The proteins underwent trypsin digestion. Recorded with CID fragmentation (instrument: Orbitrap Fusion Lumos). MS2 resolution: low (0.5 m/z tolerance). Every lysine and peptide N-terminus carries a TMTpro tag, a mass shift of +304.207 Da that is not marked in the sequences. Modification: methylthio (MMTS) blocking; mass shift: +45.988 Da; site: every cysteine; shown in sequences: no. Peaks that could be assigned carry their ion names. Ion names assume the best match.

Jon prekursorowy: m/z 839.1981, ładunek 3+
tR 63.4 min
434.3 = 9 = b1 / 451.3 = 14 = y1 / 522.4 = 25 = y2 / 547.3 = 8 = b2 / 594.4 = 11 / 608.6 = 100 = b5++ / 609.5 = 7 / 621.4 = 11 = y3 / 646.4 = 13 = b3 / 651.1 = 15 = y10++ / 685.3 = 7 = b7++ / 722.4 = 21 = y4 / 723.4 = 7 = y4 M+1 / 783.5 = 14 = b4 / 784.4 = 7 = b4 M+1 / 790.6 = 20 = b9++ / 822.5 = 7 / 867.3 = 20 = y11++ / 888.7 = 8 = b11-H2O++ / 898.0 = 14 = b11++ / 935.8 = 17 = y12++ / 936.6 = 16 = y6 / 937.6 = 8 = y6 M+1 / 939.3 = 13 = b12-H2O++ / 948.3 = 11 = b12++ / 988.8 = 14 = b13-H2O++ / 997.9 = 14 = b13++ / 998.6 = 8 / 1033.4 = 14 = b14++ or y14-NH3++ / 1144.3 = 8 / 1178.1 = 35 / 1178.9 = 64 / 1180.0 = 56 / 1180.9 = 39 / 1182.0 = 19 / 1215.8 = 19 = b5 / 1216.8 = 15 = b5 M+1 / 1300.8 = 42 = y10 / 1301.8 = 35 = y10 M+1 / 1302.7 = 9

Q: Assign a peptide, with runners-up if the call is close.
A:
  EIVHKPGPITLTVAK (firm)

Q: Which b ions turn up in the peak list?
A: b1, b2, b3, b4, b5, b7, b9, b11, b12 and b13.

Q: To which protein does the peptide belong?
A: Segment polarity protein dishevelled homolog DVL-3 (DVL3, Q92997), residues 321 to 335.